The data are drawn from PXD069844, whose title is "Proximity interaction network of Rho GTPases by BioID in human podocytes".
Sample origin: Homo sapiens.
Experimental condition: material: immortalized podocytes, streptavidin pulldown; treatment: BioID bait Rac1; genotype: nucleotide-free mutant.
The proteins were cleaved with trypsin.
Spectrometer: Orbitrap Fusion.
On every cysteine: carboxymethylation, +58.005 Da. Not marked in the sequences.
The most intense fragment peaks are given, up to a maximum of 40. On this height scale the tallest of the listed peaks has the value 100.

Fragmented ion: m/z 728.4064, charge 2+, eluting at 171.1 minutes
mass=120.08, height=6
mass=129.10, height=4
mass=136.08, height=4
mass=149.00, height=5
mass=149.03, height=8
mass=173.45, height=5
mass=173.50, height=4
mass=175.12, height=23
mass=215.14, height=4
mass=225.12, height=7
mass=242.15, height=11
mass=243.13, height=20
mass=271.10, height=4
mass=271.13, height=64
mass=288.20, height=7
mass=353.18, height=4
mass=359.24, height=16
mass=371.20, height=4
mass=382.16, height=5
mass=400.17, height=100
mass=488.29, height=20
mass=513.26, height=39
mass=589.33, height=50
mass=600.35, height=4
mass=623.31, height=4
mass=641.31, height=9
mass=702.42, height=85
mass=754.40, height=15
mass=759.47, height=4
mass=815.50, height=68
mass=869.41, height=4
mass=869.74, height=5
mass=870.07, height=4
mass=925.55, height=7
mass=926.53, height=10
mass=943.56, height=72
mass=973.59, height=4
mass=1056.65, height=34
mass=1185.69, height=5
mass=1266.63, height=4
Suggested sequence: (+27.99)-ELELQILTEAIR
Confidence: 90%
Formula: C64H110N16O22
Mass error: +0.1 ppm
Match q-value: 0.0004
Precursor neutral mass: 1454.798 Da
Fragment assignments: 175.12 (y_1+); 215.14 (int(LT)); 242.15 (int(LQ)); 243.13 (a_2+); 271.13 (b_2+); 288.20 (y_2+); 353.18 (int(ELQ-H2O)); 359.24 (y_3+); 371.20 (int(ELQ)); 382.16 (b_3-H2O+); 400.17 (b_3+); 488.29 (y_4+); 513.26 (b_4+); 589.33 (y_5+); 623.31 (b_5-H2O+); 641.31 (b_5+); 702.42 (y_6+); 754.40 (b_6+); 815.50 (y_7+); 925.55 (y_8-H2O+); 926.53 (y_8-NH3+); 943.56 (y_8+); 1056.65 (y_9+); 1185.69 (y_10+)